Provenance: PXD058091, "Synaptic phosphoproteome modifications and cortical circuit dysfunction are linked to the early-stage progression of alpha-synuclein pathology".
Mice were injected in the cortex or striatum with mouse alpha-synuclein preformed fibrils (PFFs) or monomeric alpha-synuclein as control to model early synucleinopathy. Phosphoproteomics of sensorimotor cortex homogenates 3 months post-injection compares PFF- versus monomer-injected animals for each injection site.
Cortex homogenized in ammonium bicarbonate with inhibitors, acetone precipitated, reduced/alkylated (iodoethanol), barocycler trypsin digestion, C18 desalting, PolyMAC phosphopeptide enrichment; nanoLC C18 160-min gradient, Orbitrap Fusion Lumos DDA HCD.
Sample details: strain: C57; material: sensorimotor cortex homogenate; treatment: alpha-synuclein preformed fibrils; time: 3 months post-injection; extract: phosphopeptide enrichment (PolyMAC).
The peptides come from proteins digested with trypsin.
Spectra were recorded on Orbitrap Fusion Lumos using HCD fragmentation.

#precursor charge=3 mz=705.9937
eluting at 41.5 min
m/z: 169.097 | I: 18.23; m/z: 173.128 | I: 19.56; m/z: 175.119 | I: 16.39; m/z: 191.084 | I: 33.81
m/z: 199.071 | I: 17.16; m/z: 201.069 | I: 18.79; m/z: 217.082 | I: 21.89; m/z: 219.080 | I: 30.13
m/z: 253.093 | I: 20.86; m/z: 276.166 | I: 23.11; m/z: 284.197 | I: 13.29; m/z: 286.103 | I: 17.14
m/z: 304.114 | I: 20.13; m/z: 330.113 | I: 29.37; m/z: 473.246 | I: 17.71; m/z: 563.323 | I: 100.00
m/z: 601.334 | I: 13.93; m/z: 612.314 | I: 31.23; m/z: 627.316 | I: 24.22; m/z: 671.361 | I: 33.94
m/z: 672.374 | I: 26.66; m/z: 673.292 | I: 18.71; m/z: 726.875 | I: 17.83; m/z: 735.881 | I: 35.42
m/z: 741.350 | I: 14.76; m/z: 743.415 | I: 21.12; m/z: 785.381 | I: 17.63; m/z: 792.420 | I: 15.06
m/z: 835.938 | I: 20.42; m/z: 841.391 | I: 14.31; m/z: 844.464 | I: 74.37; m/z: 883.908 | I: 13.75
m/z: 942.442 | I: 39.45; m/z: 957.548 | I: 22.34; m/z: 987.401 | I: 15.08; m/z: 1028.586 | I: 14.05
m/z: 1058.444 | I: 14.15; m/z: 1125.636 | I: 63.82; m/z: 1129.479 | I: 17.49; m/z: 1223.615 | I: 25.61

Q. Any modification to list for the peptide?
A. Yes, list phosphorylation on S17.

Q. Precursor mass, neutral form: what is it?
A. The expression (m/z − 1.00728) × 3 evaluates to 2114.959 Da.

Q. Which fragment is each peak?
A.
int(PA)	169.10
y1	175.12
a2	191.08
int(SE-H2O)	199.07
b2-H2O	201.07
int(SE)	217.08
b2	219.08
y2	276.17
int(SES-H2O)	286.10
int(SES)	304.11
b3-H2O	330.11
y4-H3PO4	473.25
y11-H3PO4^2	563.32
y11^2	612.31
y13-H3PO4^2	671.36
y6-H3PO4	672.37
y14-H3PO4^2	735.88
y7-H3PO4	743.42
y15-H3PO4^2	792.42
y16-H3PO4^2	835.94
y7	841.39
y8-H3PO4	844.46
y8	942.44
y9-H3PO4	957.55
y10-H3PO4	1028.59
y11-H3PO4	1125.64
y11	1223.62

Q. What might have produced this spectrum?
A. MSESLETDPAITAAKQS(ph)TR - probable, 90%; MSESLETDPAITAAKQST(ph)R - unlikely, 5%

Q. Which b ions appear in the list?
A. b2.